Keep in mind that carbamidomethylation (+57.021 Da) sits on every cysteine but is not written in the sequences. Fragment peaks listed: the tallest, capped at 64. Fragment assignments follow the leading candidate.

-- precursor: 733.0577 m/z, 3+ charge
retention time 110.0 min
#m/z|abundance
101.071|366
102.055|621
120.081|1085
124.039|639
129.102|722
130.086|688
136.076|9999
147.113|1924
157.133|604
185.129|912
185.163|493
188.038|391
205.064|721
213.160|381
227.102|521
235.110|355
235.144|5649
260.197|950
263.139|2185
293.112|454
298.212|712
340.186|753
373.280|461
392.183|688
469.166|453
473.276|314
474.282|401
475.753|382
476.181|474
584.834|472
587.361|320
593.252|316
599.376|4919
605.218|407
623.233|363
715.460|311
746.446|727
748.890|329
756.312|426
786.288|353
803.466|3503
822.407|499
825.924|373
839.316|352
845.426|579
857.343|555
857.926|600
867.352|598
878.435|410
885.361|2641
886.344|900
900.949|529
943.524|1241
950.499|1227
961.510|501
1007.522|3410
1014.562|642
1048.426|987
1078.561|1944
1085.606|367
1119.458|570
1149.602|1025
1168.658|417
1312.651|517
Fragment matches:
* 101.071 = immonium Q
* 102.055 = immonium E
* 120.081 = immonium F
* 129.102 = y1-H2O
* 130.086 = y1-NH3
* 147.113 = y1
* 157.133 = a2
* 185.129 = b2
* 260.197 = y2
* 298.212 = b3
* 900.949 = y16^2
Ranked matches:
#1 ALLVLEQQGAEHFFGEPALK	0.90
Modifications: none | Formula: C102H157N25O29 | Share of listed intensity explained: 13% | Bonds covered: 5 of 19 | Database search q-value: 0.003 | Neutral mass: 2196.151 Da
Likely co-fragmented peptide: YVEGGSYEYAAGM(+15.99)GFPELIK (3+, m/z 733.01): b2 263.139, y3 373.280, b3 392.183, b6 593.252, y5 599.376, y6 746.446, y7 803.466, b8 885.361, y8 950.499, y9 1007.522, b9 1048.426, y10 1078.561, b10 1119.458, y11 1149.602

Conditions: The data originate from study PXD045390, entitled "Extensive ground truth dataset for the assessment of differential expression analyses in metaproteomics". The protease used was trypsin. The mass spectrometer used was Orbitrap Exploris 480, with HCD as the fragmentation method.